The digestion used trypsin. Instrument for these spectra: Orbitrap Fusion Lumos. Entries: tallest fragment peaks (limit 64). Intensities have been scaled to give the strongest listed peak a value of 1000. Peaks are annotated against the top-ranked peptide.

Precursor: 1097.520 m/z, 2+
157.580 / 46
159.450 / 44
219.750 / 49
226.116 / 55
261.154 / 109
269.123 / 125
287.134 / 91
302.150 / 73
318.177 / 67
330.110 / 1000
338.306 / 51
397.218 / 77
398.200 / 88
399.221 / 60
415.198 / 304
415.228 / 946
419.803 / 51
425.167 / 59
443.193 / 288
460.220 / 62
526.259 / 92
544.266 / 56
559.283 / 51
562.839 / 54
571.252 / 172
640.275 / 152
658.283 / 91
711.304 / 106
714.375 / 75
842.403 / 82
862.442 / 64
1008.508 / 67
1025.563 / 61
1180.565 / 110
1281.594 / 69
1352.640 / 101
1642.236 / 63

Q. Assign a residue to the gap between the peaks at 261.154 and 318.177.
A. A residue mass of 57.021, that of glycine (G), matches the observed gap of 57.023.

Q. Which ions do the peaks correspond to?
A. 261.154 y2, 269.123 internal PGN, 287.134 internal QSA, 318.177 y3, 330.110 b3, 397.218 y4-H2O, 398.200 y4-NH3, 415.198 a4, 415.228 y4, 443.193 b4, 460.220 internal AM(ox)IQ, 526.259 y5-H2O, 544.266 y5, 571.252 b5, 640.275 b6-H2O, 658.283 b6, 711.304 b7-H2O, 714.375 y7, 842.403 b8, 1008.508 y9, 1180.565 y11, 1281.594 y12, 1352.640 y13

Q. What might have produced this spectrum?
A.
1. (pyro)-QAM(ox)IQSALATGDFFGLEPGNK 99%